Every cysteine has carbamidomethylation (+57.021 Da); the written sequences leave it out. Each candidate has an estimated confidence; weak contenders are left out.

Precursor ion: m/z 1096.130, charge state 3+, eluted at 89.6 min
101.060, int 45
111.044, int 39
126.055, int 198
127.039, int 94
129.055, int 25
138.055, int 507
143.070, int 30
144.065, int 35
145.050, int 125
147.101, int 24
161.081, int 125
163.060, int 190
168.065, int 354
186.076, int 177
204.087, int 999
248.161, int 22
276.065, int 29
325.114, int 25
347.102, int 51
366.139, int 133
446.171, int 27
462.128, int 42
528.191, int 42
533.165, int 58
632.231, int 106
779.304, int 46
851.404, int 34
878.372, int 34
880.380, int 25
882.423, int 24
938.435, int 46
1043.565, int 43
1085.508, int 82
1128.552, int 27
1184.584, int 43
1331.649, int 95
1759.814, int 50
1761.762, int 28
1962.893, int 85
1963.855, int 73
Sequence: ADCDAVFVFSGAGNTTK with an N-glycan of about 1525 Da, composition not settled, taking the precursor as the M+2 isotope peak
Reliability: fairly confident, 90%
Other possibilities: n/a
Measured neutral mass: 3285.368 Da
Peak annotations: 138.055 oxonium HexNAc fragment | 144.065 oxonium HexNAc fragment | 168.065 oxonium HexNAc-2H2O | 186.076 oxonium HexNAc-H2O | 204.087 oxonium HexNAc | 248.161 y2 | 276.065 internal DC | 347.102 b3 | 366.139 oxonium HexHexNAc | 446.171 internal CDAV | 462.128 b4 | 528.191 oxonium Hex2HexNAc | 533.165 b5 | 632.231 b6 | 779.304 b7 | 878.372 b8 | 882.423 y9 | 1128.552 y11 | 1759.814 Y0 | 1962.893 Y1

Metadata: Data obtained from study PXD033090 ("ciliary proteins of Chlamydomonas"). Species of origin: Chlamydomonas reinhardtii. Conditions of this sample: strain: 21gr (CC-1690, mt+); genotype: wild type; material: cilia. The proteins underwent trypsin digestion. Instrument used: Q Exactive HF. Fragmentation used: HCD.